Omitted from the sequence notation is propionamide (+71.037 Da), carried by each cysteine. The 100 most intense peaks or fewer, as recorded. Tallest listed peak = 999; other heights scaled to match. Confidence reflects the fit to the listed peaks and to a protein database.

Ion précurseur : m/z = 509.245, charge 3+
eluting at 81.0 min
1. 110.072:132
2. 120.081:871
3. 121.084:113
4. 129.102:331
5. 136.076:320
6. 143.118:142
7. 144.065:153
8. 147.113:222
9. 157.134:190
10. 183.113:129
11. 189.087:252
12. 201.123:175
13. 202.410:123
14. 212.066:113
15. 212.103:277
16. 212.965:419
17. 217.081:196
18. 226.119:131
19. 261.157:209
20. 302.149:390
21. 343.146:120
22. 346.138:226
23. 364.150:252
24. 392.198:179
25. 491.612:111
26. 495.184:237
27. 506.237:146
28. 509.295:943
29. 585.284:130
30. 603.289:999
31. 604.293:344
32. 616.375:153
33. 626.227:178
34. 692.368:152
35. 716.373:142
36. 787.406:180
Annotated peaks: 147.113 -> y1+, 261.157 -> y2+, 392.198 -> y3+, 506.237 -> y4+, 603.289 -> y5+, 302.149 -> y5++, 716.373 -> y6+, 787.406 -> y7+, 217.081 -> b2+, 364.150 -> b3+, 495.184 -> b4+, 626.227 -> b5+, 129.102 -> y1-H2O+, 346.138 -> b3-H2O+, 189.087 -> a2+, 212.103 -> int PN, 120.081 -> Imm-F, 121.084 -> Imm-F isotope, 604.293 -> y5+ isotope
Leading candidate: DTFMMIALPNMNK, probability 99%
Elemental formula: C66H108N16O19S3
Matched intensity: 61%
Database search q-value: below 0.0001
Protein's organism: Bos taurus
Observed mass: 1524.713 Da
Order not fixed by the main ion series: D1-T2

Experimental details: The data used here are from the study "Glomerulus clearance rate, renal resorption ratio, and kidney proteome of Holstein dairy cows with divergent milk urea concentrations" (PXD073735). The sample comes from Bos taurus. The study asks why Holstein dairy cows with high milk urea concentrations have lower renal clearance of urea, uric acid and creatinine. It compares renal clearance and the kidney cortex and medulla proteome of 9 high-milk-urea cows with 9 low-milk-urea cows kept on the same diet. Sample conditions: strain: German Holstein; material: kidney cortex and medulla; medium: total mixed ration, 15% crude protein. Protease for the digest: trypsin. Instrument = Q Exactive HF.